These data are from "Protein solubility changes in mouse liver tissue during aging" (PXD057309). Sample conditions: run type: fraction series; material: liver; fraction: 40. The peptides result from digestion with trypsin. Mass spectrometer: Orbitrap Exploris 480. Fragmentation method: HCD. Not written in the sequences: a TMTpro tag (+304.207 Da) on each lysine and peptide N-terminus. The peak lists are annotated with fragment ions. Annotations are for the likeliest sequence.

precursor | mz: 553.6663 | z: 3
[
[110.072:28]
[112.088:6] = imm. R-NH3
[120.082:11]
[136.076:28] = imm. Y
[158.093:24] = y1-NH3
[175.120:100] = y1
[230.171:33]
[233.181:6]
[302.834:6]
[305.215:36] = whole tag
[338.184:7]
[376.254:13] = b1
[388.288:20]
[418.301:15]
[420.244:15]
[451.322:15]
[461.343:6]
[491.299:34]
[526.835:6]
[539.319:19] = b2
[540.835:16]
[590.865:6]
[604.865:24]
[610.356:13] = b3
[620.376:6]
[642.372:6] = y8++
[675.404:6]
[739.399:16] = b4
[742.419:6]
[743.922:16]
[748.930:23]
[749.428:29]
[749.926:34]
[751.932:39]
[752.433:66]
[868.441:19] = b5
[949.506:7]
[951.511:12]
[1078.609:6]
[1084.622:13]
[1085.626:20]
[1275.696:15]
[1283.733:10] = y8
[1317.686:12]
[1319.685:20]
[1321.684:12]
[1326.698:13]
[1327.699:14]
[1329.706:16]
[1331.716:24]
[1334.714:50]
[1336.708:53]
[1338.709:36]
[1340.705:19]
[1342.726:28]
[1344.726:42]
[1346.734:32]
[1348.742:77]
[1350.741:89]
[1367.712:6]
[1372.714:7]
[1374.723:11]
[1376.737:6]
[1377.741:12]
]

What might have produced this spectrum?
AYAEELAKR [0.90]

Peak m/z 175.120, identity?
It is y1 at m/z 175.120: the last residue (R), charge 1+.

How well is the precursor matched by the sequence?
Calculation gives m/z 553.6622, hence an error of +7.4 ppm.